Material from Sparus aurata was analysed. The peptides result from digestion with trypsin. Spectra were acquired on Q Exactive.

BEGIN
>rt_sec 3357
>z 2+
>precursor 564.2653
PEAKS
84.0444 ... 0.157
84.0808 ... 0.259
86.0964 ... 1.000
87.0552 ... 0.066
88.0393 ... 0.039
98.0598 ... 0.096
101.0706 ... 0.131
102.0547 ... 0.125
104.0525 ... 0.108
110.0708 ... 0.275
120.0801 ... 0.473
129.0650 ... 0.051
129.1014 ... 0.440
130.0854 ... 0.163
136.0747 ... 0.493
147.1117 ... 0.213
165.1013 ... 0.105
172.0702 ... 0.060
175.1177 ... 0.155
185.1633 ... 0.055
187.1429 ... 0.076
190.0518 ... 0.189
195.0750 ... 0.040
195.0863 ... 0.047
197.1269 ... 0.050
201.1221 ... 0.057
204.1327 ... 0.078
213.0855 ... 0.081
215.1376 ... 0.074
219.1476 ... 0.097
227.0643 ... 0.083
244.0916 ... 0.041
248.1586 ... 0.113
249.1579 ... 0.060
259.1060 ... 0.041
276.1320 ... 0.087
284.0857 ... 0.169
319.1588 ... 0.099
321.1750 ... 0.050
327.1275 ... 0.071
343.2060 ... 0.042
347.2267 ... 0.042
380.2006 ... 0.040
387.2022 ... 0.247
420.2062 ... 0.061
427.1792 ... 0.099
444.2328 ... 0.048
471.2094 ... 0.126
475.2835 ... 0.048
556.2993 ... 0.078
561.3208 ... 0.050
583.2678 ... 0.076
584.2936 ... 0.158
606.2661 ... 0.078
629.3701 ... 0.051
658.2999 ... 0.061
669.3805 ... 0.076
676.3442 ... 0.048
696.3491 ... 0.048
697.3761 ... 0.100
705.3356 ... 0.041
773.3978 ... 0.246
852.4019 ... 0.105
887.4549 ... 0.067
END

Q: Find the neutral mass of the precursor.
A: 1126.516 Da, calculated as (m/z − 1.00728) × 2.

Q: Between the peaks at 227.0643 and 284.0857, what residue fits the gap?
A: Subtraction gives 57.0214, which matches the residue mass of glycine (G) (57.0215).

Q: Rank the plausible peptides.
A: {"[Gln->pyro-Glu]-QDGAPDVDVTK": "near certain, 99%"}

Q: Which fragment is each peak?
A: 84.0444 = a1 | 84.0808 = imm K-NH3 | 88.0393 = imm D | 101.0706 = imm Q | 129.1014 = y1-H2O | 130.0854 = y1-NH3 | 147.1117 = y1 | 227.0643 = b2 | 248.1586 = y2 | 284.0857 = b3 | 347.2267 = y3 | 387.2022 = y7++ | 561.3208 = y5 | 676.3442 = y6 | 773.3978 = y7
Apparently also in the isolation window: RGPC[Carbamidomethyl]IIYNQDAGVTK, charge 3, m/z 564.62; its peaks: 471.2094 = b4 | 475.2835 = y5 | 584.2936 = b5 | 697.3761 = b6